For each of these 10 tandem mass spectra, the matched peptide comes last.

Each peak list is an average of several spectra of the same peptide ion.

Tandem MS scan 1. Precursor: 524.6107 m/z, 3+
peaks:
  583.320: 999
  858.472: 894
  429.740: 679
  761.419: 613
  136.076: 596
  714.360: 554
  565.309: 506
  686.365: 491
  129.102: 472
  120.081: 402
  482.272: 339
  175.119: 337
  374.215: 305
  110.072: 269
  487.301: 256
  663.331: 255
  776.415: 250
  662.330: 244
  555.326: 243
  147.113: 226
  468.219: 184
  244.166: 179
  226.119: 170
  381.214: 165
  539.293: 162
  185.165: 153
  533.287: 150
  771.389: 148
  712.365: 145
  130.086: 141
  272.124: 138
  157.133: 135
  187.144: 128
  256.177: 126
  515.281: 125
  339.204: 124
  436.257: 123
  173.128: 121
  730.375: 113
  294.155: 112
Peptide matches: {"GVHVVTVN[+0.9840]DYLAQR": "fairly high, 85%"}
Species: Escherichia coli; Order not fixed by the main ion series: G1-H3, V4-Y10, A12-Q13
Matched peaks:
ion	m/z
immonium H	110.072
a2+	129.102
immonium Y	136.076
y1+	175.119
b3+	294.155
y3+	374.215
y4+	487.301
Further peaks fit a co-eluting peptide: RVPETMPPQLFEK, 3+, precursor 524.61. Ions: y1+ 147.113, b2+ 256.177, b4+ 482.272, b5+ 583.320, b6+ 714.360, y6+ 761.419, y7+ 858.472

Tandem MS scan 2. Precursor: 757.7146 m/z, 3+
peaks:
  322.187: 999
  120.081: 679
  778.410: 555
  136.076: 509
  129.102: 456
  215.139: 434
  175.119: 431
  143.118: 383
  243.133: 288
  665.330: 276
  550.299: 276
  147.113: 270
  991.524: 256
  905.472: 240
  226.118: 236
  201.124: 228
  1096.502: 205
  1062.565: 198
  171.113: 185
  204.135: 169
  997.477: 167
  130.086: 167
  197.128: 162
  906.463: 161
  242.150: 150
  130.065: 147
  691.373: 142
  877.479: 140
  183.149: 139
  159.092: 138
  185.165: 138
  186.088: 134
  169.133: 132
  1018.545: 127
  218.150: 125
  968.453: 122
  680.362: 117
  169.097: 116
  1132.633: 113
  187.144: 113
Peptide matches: {"GIDKQYFDELANVLDIDFR": "high, 99%"}
Species: Escherichia coli; Order not fixed by the main ion series: G1-I2, D3-E9, I16-D17
Matched peaks:
ion	m/z
immonium F	120.081
immonium Y	136.076
a2+	143.118
b2+	171.113
y1+	175.119
internal AN	186.088
internal EL-CO	215.139
internal EL	243.133
y2+	322.187
y4+	550.299
y5+	665.330
y6+	778.410
y7+	877.479
y8+	991.524
y9+	1062.565
b9+	1096.502

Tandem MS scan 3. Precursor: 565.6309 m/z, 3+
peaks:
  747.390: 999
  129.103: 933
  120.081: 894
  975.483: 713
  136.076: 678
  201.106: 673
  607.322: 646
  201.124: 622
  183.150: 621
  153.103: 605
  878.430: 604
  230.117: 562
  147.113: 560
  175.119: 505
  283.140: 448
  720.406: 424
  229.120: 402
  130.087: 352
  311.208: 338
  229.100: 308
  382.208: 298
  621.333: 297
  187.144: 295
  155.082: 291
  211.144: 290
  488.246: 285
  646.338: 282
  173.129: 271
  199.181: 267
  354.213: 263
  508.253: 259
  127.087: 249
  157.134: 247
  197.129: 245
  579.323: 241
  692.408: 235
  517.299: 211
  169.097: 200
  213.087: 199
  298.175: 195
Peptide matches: {"GPQVPAGLPMTEEQLK": "high, 99%"}
Species: Escherichia coli; Order not fixed by the main ion series: G1-P2, P5-G7, E13-L15
Matched peaks:
ion	m/z
a2+	127.087
y1-H2O+	129.103
y1-NH3+	130.087
y1+	147.113
b2+	155.082
b3+	283.140
a4+	354.213
b4+	382.208
y8++	488.246
y4+	517.299
a7+	579.323
b7+	607.322
y5+	646.338
a8+	692.408
b8+	720.406
y6+	747.390
y7+	878.430
y8+	975.483

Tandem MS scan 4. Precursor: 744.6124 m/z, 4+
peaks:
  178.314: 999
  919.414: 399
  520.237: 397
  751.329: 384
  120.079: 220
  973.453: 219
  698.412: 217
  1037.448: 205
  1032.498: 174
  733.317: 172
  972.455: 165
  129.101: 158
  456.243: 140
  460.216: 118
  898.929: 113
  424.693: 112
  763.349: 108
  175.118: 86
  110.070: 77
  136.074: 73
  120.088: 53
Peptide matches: {"HLSPDGSGPALFSLANM[+15.9949]VKPGTFDPEM[+15.9949]K": "fairly high, 90%"}
Species: Escherichia coli; Order not fixed by the main ion series: H1-G8, S13-A15, N16-K19, P20-D24, P25-K28
Matched peaks:
ion	m/z
immonium H	110.070
immonium F	120.079
y1-H2O+	129.101
b9++	424.693
y4-CH4SO+	456.243
b10++	460.216
y4+	520.237
b8-H2O+	733.317
b8+	751.329
y13++	763.349
y16++	898.929
b10+	919.414
y17++	972.455
y9-CH4SO+	973.453
b11+	1032.498
y9+	1037.448

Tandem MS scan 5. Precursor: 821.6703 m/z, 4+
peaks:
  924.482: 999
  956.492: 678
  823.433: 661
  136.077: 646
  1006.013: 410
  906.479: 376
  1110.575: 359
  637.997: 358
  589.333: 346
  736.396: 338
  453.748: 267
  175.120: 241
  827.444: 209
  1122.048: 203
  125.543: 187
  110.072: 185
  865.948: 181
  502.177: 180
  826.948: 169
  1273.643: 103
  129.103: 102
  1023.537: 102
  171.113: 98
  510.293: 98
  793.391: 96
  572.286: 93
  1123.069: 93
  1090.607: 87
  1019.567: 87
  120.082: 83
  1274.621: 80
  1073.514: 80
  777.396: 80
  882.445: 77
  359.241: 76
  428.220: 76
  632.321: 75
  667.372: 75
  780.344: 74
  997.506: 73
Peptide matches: {"HVREAAEILAKDYGVGSDVYSVTSFTELAR": "high, 99%"}
Species: Escherichia coli; Order not fixed by the main ion series: H1-E7, K11-D12, Y13-G14, G16-D18, T26-E27, L28-A29
Matched peaks:
ion	m/z
immonium H	110.072
immonium F	120.082
immonium Y	136.077
y1+	175.120
y3+	359.241
internal REAA	428.220
b8++	453.748
b9++	510.293
y5-NH3+	572.286
y5+	589.333
b18+++	637.997
b12++	667.372
y6+	736.396
b14++	777.396
b7+	793.391
y7+	823.433
b15++	826.948
b15++ isotope	827.444
y16++	865.948
b8+	906.479
y8+	924.482
b18++	956.492
b19-NH3++	997.506
b19++	1006.013
b9+	1019.567
y9+	1023.537
b10+	1090.607
y10+	1110.575
b21-H2O++	1122.048
y11+	1273.643
b24++	1274.621

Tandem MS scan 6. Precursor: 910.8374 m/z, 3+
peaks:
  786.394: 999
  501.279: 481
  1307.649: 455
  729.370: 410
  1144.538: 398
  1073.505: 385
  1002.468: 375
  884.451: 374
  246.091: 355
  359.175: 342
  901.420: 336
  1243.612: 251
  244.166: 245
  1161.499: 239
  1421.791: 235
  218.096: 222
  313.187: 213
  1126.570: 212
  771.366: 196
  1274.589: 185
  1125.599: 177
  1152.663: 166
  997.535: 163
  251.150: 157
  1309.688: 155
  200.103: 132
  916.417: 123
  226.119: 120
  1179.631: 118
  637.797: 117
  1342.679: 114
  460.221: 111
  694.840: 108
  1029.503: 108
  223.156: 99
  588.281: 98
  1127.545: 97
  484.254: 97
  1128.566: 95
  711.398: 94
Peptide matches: {"HLIYDEILQLAPAGAFNLHGSLLPK": "fairly high, 90%"}
Species: Escherichia coli; Order not fixed by the main ion series: H1-L2, I3-E6, L10-A11, P12-L23, P24-K25
Matched peaks:
ion	m/z
internal AGA	200.103
a2+	223.156
internal PAG	226.119
y2+	244.166
b2+	251.150
internal QLA	313.187
y14++	711.398
b6+	771.366
b7+	884.451
b8+	997.535
b9+	1125.599
y14+	1421.791

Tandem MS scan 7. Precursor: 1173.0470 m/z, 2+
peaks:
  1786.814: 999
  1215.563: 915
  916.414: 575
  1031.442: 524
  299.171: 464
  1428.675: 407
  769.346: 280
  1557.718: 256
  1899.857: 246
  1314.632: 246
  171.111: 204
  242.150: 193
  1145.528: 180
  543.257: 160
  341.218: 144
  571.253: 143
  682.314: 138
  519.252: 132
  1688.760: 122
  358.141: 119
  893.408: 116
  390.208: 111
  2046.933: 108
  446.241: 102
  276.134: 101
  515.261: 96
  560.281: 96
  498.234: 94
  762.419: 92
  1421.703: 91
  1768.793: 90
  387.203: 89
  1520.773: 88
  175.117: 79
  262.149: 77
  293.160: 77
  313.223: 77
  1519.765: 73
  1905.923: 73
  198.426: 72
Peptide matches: {"GLQFNPMENVALDFSYEQSR": "high, 99%"}
Species: Escherichia coli; Order not fixed by the main ion series: G1-L2, N9-V10, A11-D13
Matched peaks:
ion	m/z
b2+	171.111
y1+	175.117
internal LQ	242.150
y2+	262.149
internal QF	276.134
b3+	299.171
internal PME	358.141
y3+	390.208
b4+	446.241
y4+	519.252
b5-NH3+	543.257
b5+	560.281
internal PMENV	571.253
y5+	682.314
y6+	769.346
y15++	893.408
y7+	916.414
y10+	1215.563
y12+	1428.675
y13+	1557.718
y14+	1688.760
y15-NH3+	1768.793
y16+	1899.857
y17+	2046.933

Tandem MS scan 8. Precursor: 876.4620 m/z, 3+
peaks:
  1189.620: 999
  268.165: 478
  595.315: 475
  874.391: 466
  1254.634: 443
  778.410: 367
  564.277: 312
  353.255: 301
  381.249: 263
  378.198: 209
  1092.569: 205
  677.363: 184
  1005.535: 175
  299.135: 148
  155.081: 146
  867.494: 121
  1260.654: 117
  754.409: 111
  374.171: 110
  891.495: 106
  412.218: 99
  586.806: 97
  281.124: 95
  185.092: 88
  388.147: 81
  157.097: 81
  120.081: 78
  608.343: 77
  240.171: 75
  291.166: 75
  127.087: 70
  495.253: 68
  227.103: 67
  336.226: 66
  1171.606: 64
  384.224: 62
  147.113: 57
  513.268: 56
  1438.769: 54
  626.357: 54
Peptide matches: {"GPLLPEFLGGSADLAPSNLTLWSGSK": "high, 99%"}
Species: Escherichia coli; Order not fixed by the main ion series: G1-P2, P5-F7, G9-D13, G24-S25
Matched peaks:
ion	m/z
immonium F	120.081
a2+	127.087
y1+	147.113
b2+	155.081
internal PS-CO	157.097
internal PS	185.092
internal PE	227.103
a3+	240.171
b3+	268.165
internal PSN-H2O	281.124
y3+	291.166
internal PSN	299.135
a4+	353.255
internal PEF	374.171
y4+	378.198
b4+	381.249
internal PSNL	412.218
internal PSNLT	513.268
y5+	564.277
y11-NH3++	586.806
y11++	595.315
internal PSNLTL	626.357
y6+	677.363
b7+	754.409
y7+	778.410
b8+	867.494
y8+	891.495
y9+	1005.535
y10+	1092.569
y11-H2O+	1171.606
y11+	1189.620
b13+	1254.634
y12+	1260.654
b15+	1438.769

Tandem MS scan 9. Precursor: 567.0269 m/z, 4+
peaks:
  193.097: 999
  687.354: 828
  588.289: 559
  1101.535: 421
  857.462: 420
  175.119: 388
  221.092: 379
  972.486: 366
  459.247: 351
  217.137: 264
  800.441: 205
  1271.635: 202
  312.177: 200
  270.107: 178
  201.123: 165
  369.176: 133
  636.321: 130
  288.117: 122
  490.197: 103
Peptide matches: {"GYATDIEMIGIEDGIVEFHR": "high, 99%"}
Species: Escherichia coli; Order not fixed by the main ion series: G1-Y2, A3-I9, G10-I11
Matched peaks:
ion	m/z
y1+	175.119
a2+	193.097
b2+	221.092
internal ATD-H2O	270.107
internal ATD	288.117
y2+	312.177
y3+	459.247
b5-H2O+	490.197
y4+	588.289
y11++	636.321
y5+	687.354
y6+	800.441
y7+	857.462
y8+	972.486
y9+	1101.535
y11+	1271.635

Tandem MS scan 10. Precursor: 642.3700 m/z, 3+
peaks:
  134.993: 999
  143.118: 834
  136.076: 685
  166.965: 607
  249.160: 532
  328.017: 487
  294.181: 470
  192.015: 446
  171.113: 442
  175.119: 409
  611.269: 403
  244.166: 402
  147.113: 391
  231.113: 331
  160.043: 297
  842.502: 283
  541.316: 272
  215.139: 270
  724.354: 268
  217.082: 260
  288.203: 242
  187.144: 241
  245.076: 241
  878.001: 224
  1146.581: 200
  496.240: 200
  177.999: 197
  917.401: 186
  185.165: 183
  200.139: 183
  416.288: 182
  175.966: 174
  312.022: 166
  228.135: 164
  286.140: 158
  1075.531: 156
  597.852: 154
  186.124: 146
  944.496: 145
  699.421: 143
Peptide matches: {"GIDEILEGKKPITDLGVK": "fairly high, 90%"}
Species: Escherichia coli; Order not fixed by the main ion series: G1-I2, E4-I5, L6-K10, P11-D14, L15-V17
Matched peaks:
ion	m/z
a2+	143.118
y1+	147.113
b2+	171.113
b3+	286.140
y4+	416.288
y13++	699.421
y8+	842.502
y16++	878.001

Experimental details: Source organism: Escherichia coli. Peptides were fragmented with HCD.